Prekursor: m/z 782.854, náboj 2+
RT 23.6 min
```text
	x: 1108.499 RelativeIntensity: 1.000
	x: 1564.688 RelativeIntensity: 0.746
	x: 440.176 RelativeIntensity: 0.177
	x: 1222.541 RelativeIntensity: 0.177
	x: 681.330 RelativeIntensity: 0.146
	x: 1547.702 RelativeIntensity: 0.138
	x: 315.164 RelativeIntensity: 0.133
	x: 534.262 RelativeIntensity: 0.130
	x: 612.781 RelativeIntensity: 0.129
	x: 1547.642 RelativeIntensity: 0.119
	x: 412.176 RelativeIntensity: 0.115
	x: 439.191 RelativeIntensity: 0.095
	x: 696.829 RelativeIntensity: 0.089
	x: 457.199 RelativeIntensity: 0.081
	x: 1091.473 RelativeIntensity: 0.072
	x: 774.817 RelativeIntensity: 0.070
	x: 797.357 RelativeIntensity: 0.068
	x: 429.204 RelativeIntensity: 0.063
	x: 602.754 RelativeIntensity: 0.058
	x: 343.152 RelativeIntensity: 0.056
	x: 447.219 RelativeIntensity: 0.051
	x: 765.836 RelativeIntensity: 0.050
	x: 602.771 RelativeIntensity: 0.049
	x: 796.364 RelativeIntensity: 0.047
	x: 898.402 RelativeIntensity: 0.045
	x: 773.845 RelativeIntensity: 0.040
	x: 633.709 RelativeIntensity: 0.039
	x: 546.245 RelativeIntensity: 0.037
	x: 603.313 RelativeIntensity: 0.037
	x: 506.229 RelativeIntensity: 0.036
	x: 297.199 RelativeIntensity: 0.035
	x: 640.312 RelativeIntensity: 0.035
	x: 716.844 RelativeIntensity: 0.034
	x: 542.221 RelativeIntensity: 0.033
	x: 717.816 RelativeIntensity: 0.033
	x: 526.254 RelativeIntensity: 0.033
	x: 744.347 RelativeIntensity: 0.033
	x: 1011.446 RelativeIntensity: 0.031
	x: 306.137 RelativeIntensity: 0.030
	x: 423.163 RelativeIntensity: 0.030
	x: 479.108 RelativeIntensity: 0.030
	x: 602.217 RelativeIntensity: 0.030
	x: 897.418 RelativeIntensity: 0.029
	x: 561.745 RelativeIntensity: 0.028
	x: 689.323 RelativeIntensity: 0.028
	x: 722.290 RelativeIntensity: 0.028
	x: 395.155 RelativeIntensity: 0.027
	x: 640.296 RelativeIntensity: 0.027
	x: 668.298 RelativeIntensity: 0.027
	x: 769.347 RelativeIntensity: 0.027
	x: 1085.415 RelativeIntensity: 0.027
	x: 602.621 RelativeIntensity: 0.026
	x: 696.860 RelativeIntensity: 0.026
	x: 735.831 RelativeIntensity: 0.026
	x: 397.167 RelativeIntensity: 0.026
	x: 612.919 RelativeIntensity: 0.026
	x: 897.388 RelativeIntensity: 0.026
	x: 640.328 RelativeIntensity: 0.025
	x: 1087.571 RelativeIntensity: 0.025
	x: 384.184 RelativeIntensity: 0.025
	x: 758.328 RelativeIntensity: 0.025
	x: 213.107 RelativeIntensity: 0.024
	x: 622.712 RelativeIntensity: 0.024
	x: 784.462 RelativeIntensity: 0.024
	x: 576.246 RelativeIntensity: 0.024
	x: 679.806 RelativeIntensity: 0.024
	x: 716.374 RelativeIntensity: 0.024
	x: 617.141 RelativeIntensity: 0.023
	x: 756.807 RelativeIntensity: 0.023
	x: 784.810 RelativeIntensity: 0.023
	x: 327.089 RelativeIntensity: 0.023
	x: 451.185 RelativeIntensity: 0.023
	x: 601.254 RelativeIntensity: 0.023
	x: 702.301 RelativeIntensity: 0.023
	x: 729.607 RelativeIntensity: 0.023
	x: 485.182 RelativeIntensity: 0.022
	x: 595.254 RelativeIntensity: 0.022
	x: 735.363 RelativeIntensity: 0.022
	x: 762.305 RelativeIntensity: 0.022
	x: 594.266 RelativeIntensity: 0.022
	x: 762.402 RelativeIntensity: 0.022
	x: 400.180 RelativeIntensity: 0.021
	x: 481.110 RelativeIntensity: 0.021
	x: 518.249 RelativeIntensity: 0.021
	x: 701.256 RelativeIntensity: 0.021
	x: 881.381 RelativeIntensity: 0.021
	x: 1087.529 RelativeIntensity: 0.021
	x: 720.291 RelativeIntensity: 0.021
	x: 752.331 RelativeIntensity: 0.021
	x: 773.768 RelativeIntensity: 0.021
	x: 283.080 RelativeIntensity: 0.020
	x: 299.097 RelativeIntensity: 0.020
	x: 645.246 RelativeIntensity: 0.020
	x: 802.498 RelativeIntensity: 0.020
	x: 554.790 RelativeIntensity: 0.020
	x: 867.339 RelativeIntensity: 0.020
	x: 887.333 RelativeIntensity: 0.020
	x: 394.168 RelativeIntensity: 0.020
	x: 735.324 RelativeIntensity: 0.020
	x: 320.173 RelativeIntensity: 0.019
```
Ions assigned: y5 = 534.262 | y6 +F = 681.330 | y7 +D = 796.364 | y9 +NT = 1011.446 | y9(2+) = 506.229 | y10 +P = 1108.499 | y11 +N = 1222.541 | y13(2+) +GL = 696.829 | b5 = 457.199 | b7 +PN = 668.298 | b8 +T = 769.347 | y10-NH3 = 1091.473 | y10-NH3(2+) = 546.245 | y11-H2O(2+) = 602.771 | b5-H2O = 439.191 | b5-NH3 = 440.176 | b9-NH3 = 867.339 | parent-H2O(2+) = 773.845 | parent = 1564.688 | int. DGLN = 400.180
Peptide candidates: {"GDGLNPNTDFSQGSR": "very strong"}
PTMs: none | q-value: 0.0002 | Source protein: TonB-dependent outer membrane receptor ChvT (chvT, A0A0H3CCA6) | Position in protein: 350-364 | Taxon: Caulobacter vibrioides | Specificity: one end was not made by the enzyme | Residues the ladder does not order: G1-D2, G3-L4, S11-R15

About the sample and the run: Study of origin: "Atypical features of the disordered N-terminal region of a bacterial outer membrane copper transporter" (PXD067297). The sample was sourced from Caulobacter vibrioides NA1000. The sample: strain: NA1000; medium: PYE. The digesting enzyme was trypsin. What were the spectra measured on? timsTOF Pro.